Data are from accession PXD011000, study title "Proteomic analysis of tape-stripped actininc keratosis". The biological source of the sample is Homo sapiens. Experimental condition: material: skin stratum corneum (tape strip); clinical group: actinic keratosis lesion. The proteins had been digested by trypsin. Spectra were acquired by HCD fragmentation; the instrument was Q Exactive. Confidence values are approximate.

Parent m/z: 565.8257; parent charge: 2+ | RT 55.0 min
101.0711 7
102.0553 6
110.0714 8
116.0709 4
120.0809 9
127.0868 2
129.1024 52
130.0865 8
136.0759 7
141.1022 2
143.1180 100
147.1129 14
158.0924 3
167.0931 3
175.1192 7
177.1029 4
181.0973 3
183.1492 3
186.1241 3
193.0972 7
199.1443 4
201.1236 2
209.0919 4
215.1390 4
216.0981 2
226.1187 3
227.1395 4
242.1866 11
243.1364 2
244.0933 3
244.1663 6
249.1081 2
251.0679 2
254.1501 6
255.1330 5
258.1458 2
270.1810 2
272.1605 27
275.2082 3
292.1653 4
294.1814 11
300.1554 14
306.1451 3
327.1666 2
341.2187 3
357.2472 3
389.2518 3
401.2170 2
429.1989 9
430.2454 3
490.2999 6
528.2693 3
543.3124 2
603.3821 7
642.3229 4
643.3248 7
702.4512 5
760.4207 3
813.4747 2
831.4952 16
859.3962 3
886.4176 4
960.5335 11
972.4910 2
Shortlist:
#1 [Carbamidomethyl]-LEEVLTNKK (prob. 85%)
Elemental formula: C49H87N13O17; Matched intensity: 61%; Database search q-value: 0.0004; Protein match: Glutathione S-transferase omega-1 (GSTO1, P78417); Order not shown by the fragments: none
Peaks accounted for: imm E = 102.0553 | y1-H2O = 129.1024 | y1-NH3 = 130.0865 | a1 = 143.1180 | y1 = 147.1129 | int LT = 215.1390 | int TN = 216.0981 | a2 = 272.1605 | y2 = 275.2082 | b2 = 300.1554 | y3 = 389.2518 | b3 = 429.1989 | y4 = 490.2999 | b4 = 528.2693 | y5 = 603.3821 | y6 = 702.4512 | y7 = 831.4952 | y8 = 960.5335